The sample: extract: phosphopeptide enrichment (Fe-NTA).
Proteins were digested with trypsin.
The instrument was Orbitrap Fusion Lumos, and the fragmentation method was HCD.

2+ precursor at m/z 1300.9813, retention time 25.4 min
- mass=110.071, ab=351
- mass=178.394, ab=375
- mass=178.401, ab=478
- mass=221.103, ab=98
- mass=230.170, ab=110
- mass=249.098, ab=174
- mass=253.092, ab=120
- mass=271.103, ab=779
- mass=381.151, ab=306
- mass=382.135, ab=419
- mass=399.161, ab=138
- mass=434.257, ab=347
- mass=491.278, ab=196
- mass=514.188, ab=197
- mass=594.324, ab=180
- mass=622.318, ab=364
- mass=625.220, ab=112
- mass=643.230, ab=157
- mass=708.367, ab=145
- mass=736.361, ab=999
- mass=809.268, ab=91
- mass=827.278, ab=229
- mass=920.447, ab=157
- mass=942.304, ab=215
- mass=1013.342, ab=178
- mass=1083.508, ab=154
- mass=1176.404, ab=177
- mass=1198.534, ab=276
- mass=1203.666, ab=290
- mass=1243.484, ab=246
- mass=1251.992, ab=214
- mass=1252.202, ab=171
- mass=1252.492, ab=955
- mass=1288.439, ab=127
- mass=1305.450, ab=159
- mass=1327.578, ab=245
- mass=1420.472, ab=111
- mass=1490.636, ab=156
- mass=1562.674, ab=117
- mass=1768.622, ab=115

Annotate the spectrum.
271.103 = y2 +HD, 399.161 = y3 +Q, 514.188 = y4 +D, 643.230 = y5 +E, 434.257 = b1 +[TMTpro]-E, 491.278 = b2 +G, 622.318 = b3 +M, 736.361 = b4 +N, 920.447 = b6 +PS, 1083.508 = b7 +Y, 1198.534 = b8 +D, 1327.578 = b9 +E, 1490.636 = b10 +Y, 253.092 = y2-H2O, 381.151 = y3-H2O, 382.135 = y3-NH3, 625.220 = y5-H2O, 827.278 = y7-H3PO4, 942.304 = y8-H3PO4, 1013.342 = y9-H3PO4, 1176.404 = y10-H3PO4, 1305.450 = y11-H3PO4, 1420.472 = y12-H3PO4, 594.324 = a3, 708.367 = a4, 1251.992 = parent-H3PO4²⁺, 110.071 = imm H

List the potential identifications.
1. [TMTpro]-EGMNPSYDEYADS[Phospho]DEDQHD (99%)